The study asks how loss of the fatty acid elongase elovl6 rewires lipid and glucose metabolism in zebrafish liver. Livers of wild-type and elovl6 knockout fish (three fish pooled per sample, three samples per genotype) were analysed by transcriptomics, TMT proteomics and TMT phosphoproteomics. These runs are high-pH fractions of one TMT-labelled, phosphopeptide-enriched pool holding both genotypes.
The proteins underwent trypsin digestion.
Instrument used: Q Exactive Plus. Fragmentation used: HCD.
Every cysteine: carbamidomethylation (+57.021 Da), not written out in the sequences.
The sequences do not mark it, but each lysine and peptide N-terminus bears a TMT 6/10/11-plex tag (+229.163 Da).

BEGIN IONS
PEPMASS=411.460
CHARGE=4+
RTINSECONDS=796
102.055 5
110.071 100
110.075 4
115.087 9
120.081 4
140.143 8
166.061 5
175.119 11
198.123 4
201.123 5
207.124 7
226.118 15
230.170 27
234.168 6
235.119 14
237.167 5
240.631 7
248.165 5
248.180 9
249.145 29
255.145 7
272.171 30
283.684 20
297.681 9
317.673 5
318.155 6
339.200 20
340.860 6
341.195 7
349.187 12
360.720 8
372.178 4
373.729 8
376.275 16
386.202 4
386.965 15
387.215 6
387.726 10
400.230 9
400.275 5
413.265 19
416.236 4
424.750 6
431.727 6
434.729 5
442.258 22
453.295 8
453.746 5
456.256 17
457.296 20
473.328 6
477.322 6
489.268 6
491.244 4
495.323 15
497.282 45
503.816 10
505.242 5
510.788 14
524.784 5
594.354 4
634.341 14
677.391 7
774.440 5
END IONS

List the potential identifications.
LGGHT[Phospho]PHHPQPR
Estimated confidence: 99%

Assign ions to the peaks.
175.119 y1, 272.171 y2, 400.230 y3, 497.282 y4, 249.145 y4^2+, 634.341 y5, 317.673 y5^2+, 386.202 y6^2+, 434.729 y7^2+, 400.275 b2, 457.296 b3, 594.354 b4, 297.681 b4^2+, 505.242 b7^2+, 255.145 y2-NH3, 240.631 y4-NH3^2+, 677.391 b5-H3PO4, 339.200 b5-H3PO4^2+, 774.440 b6-H3PO4, 387.726 b6-H3PO4^2+, 456.256 b7-H3PO4^2+, 524.784 b8-H3PO4^2+, 386.965 prec-H3PO4^4+, 198.123 internal-PQ-CO, 207.124 internal-PH-CO, 226.118 internal-PQ, 235.119 internal-PH, 372.178 internal-PHH, 110.071 Imm-H, 230.170 whole tag, 387.215 prec-H3PO4^4+ isotope

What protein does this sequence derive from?
DDB1- and CUL4-associated factor 1 (dcaf1, A0AC58GCH7), residues 917 to 928.

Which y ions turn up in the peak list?
y1, y2, y3, y4, y5, y6 and y7.

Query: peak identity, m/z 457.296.
You are looking at b3 at m/z 457.296, which corresponds to the first 3 residues (LGG), charge 1+.

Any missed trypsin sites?
None were missed.